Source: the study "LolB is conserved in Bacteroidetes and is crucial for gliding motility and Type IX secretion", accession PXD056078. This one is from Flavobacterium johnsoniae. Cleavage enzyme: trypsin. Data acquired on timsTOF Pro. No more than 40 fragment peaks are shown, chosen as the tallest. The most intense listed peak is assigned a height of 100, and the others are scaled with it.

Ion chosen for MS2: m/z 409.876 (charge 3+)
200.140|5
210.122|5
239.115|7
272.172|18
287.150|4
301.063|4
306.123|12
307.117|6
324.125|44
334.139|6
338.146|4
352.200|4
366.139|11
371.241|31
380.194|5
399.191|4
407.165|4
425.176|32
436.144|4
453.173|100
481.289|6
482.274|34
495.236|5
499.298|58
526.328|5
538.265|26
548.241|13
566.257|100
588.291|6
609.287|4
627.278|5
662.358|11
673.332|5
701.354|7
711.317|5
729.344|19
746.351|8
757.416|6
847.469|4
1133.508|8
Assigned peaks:
mz,ion
272.172,y2
371.241,y3
499.298,y4
662.358,y5
453.173,b4
566.257,b5
481.289,y4-18
482.274,y4-17
306.123,b3-18
548.241,b5-18
711.317,b6-18
425.176,a4
538.265,a5
338.146,AHE internal
380.194,HEI internal
First choice: DAHEIYQVPR (0.99)
Mods: none; Backbone bonds with an ion: 5 of 9; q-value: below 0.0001; From protein: Aldehyde dehydrogenase (SAMN05444388_11013, A0A1M5SI97); Order not shown by the fragments: D1-E4, P9-R10